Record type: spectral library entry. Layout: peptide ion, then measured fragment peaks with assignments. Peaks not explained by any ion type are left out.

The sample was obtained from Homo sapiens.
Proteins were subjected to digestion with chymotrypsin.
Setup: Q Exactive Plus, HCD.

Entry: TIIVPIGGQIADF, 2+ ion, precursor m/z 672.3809
120.081 / 42% imm. F
166.086 / 48% y1+
183.149 / 6% internal-PI-CO
185.164 / 9% internal-IV-CO
187.071 / 9% internal-AD
187.144 / 52% a2+
211.144 / 5% internal-PI
213.159 / 5% internal-IV
215.139 / 100% b2+
243.108 / 15% internal-GGQ
263.102 / 7% y2-H2O+
268.165 / 5% internal-PIG
281.112 / 35% y2+
300.153 / 5% internal-IAD
310.211 / 6% b3-H2O+
328.223 / 80% b3+
356.192 / 10% internal-IGGQ
427.290 / 17% b4+
453.245 / 31% internal-PIGGQ
566.328 / 26% internal-PIGGQI
879.527 / 10% b9+
917.470 / 26% y9+
Match probability: 0.99

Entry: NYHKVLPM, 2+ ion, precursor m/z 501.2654
104.052 / 5% imm. M
110.070 / 17% imm. H
136.076 / 43% imm. Y
247.111 / 100% y2+
250.118 / 24% a2+
266.161 / 7% internal-HK
362.713 / 7% y6++
365.229 / 5% internal-HKV
397.162 / 8% b3-H2O+
415.171 / 11% b3+
478.314 / 14% internal-HKVL
543.266 / 10% b4+
624.326 / 9% b5-H2O+
642.334 / 18% b5+
724.418 / 8% y6+
755.420 / 16% b6+
Match probability: 0.99